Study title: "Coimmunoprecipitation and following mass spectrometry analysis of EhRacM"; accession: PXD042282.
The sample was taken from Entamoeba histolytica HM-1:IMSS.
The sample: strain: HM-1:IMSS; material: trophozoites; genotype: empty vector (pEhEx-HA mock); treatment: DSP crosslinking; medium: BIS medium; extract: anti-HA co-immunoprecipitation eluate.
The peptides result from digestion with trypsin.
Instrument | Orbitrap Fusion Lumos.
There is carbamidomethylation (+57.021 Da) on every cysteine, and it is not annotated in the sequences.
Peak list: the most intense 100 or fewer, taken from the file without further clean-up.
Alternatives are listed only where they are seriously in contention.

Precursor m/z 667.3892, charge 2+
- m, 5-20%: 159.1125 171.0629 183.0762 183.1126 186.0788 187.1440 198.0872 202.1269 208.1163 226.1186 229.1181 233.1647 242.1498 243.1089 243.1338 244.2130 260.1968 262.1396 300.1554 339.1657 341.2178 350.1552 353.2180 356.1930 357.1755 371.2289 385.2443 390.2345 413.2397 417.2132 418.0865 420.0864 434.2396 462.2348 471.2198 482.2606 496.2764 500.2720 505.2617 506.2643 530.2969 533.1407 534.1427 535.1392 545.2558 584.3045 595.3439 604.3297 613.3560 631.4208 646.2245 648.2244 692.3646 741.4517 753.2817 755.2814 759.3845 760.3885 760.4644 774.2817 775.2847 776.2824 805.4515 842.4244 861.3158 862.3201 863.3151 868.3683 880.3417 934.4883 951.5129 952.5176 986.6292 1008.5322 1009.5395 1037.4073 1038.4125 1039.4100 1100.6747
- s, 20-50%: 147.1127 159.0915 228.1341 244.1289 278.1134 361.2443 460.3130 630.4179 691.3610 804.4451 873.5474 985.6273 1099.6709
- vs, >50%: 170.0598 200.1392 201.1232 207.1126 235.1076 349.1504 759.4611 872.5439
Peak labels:
mz,ion
147.11,y1
260.20,y2
361.24,y3
460.31,y4
630.42,y6
759.46,y7
872.54,y8
985.63,y9
1099.67,y10
235.11,b2
349.15,b3
462.23,b4
741.45,y7-H2O
371.23,y7-H2O(2+)
207.11,a2
434.24,a4
300.16,int(LEG)
341.22,int(NIL)
413.24,int(ILEG)
208.12,a2 isotope
350.16,b3 isotope
631.42,y6 isotope
760.46,y7 isotope
873.55,y8 isotope
986.63,y9 isotope
1100.67,y10 isotope
Ranked matches:
1. AYNILEGIVTIK | 0.99
Precursor error: -1.1 ppm | Matched intensity: 44% | Bond coverage: 9 of 11 | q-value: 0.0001 | Order not fixed by the main ion series: A1-Y2, G7-I8